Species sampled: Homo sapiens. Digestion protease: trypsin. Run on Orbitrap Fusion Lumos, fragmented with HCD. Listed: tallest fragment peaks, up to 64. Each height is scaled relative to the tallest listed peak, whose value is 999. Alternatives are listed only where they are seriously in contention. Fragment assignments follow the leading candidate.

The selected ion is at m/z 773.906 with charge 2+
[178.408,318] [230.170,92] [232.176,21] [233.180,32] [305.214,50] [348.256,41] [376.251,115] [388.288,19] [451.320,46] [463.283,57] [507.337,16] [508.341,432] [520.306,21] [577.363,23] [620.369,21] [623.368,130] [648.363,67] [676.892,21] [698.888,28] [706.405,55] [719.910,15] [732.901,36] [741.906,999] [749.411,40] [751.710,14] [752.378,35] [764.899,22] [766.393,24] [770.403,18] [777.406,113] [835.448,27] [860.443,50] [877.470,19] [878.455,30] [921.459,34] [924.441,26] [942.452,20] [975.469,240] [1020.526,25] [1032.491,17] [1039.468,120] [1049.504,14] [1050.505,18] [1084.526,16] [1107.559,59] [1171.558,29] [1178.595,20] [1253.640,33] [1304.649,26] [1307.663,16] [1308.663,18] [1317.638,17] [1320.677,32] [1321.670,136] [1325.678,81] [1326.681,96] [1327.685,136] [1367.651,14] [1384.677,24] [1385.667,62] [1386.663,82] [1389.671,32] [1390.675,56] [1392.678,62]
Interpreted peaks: 451.320 -> y1+ +K[+304.2071]; 508.341 -> y2+ +G; 623.368 -> y3+ +N[+0.9840]; 770.403 -> y4+ +M[+15.9949]; 1084.526 -> y7+ +GQE; 1171.558 -> y8+ +S; 376.251 -> b1+ +[+304.2071]-A; 463.283 -> b2+ +S; 520.306 -> b3+ +G; 648.363 -> b4+ +Q; 777.406 -> b5+ +E; 924.441 -> b6+ +M[+15.9949]; 1039.468 -> b7+ +N[+0.9840]; 706.405 -> y4-CH4SO+; 835.448 -> y5-CH4SO+; 1020.526 -> y7-CH4SO+; 1107.559 -> y8-CH4SO+; 860.443 -> b6-CH4SO+; 975.469 -> b7-CH4SO+; 1032.491 -> b8-CH4SO+; 348.256 -> a1+; 620.369 -> a4+; 749.411 -> a5+; 741.906 -> precursor-CH4SO++; 764.899 -> precursor-H2O++; 305.214 -> whole tag
Proposed sequence: [+304.2071]-ASGQEM[+15.9949]N[+0.9840]GK[+304.2071] (very high, 99%)
Chemical formula: C51[13C]14H109N13[15N]4O23S; Theoretical neutral mass: 1545.7954 Da; Protein: Tubulin polymerization-promoting protein family member 3 (TPPP3, Q9BW30); Position in protein: 25-33; Protein's organism: Homo sapiens; Neutral mass: 1545.797 Da; Residues whose order the peaks leave open: none